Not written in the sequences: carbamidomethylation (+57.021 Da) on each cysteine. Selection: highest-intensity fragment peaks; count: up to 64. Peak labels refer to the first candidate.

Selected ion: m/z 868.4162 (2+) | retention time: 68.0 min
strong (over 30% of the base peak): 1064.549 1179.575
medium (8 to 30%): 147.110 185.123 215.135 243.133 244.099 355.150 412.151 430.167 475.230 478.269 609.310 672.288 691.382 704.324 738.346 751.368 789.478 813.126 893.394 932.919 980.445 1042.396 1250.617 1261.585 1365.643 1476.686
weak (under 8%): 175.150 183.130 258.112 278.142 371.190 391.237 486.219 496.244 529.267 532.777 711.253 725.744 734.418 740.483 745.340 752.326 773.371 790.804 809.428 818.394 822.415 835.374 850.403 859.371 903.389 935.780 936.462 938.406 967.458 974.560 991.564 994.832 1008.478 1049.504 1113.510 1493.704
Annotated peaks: 1064.55 (y(10)) | 1179.58 (y(11)) | 1365.64 (y(13)) | 215.14 (a(2)) | 243.13 (b(2)) | 738.35 (y(14)-H2O++) | 672.29 (b(6)) | 1250.62 (y(12)) | 609.31 (y(5)) | 147.11 (y(1)) | 478.27 (y(4)) | 1476.69 (y(14)-NH3) | 809.43 (y(7)) | 486.22 (b(4)) | 371.19 (b(3)) | 391.24 (y(3)) | 532.78 (y(10)++) | 1493.70 (y(14))
Putative peptide: LEQDADPSASIMSLMK
How sure: 0.99
Modified residues: none | Formula: C72H122N18O27S2 | Calculated monoisotopic mass: 1734.8168 Da | Precursor mass error: +0.6 ppm | Explained intensity: 46% | Cleavages seen: 10 of 15 | Source protein: SGS domain-containing protein (TGME49_305820, A0A125YLY5) | Location: 209-224 | Neutral mass: 1734.818 Da | Stretches of unproven order: L1-E2, P7-A9, S10-I11, L14-M15

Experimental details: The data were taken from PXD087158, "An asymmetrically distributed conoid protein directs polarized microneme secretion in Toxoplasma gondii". The sample was taken from Toxoplasma gondii ME49. The sample: extract: streptavidin enrichment of biotinylated proteins, in-gel tryptic digest. The peptides come from proteins digested with trypsin.